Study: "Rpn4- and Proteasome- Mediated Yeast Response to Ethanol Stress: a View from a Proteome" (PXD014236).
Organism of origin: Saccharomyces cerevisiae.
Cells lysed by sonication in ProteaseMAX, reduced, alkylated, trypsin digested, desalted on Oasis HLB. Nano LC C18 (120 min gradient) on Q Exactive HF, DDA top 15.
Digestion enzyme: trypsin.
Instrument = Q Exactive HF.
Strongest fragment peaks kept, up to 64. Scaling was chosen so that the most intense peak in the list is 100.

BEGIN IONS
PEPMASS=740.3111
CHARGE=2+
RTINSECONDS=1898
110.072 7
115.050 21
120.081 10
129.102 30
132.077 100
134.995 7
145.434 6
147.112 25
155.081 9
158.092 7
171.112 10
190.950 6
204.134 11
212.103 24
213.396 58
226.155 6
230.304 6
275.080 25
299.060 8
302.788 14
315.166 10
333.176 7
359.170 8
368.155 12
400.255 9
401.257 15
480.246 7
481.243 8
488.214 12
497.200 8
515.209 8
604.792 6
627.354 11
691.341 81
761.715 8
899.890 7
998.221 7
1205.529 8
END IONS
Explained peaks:
ion	m/z
y1	147.112
y2	204.134
y3	333.176
y4	480.246
y6	691.341
b2	275.080
y1-H2O	129.102
y3-H2O	315.166
int(PNF)	359.170
int(PNFE)	488.214
int(PTNSD)	515.209
immonium F	120.081
Possible peptides:
* NC(+57.02)PTNSDPNFEGK, firm
Molecular formula: C60H90N18O24S; Theoretical neutral mass: 1478.6096 Da; Mass error: -1.3 ppm; Matched intensity: 38%; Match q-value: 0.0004; Precursor neutral mass: 1478.608 Da; Residues whose order the peaks leave open: N1-C2, P3-D7, P8-N9